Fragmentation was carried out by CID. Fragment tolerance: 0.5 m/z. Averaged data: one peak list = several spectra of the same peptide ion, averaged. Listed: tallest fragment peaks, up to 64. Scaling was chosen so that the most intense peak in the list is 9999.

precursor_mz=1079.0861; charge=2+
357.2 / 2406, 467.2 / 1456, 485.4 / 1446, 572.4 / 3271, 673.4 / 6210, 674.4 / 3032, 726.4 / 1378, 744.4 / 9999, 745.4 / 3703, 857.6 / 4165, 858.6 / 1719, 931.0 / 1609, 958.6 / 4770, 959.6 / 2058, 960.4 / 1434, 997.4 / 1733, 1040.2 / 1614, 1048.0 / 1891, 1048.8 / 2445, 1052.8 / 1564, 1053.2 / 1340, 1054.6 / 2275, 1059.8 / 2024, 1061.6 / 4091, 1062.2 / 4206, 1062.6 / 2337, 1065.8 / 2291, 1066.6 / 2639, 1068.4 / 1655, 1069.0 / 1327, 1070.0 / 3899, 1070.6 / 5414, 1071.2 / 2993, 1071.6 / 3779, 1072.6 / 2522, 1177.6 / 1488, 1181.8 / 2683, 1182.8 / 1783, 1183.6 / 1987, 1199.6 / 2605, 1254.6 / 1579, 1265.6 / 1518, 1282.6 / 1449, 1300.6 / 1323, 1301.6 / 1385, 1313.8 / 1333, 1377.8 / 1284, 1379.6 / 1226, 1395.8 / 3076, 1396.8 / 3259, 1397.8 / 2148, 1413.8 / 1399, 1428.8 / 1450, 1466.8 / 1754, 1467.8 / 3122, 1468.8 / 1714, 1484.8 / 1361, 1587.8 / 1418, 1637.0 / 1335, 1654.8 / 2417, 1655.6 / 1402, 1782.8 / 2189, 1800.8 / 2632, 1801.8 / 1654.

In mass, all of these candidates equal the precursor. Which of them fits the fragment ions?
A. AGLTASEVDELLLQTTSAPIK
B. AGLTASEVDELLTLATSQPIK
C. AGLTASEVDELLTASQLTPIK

It is B, AGLTASEVDELLTLATSQPIK.

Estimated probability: 99%
Interpreted peaks:
357.2: y3
467.2: y4-H2O
485.4: y4
572.4: y5
673.4: y6
674.4: y6 13C
726.4: y7-H2O
744.4: y7
745.4: y7 13C
857.6: y8
858.6: y8 13C
958.6: y9 or y18++
1054.6: y10-NH3
1070.0: p-H2O++
1071.6: y10
1072.6: y10 13C
1199.6: b12
1282.6: b13-H2O
1300.6: b13
1313.8: y12
1395.8: b14-H2O
1413.8: b14
1428.8: y13
1466.8: b15-H2O
1484.8: b15
1654.8: b17-H2O
1782.8: b18-H2O
1800.8: b18
1801.8: b18 13C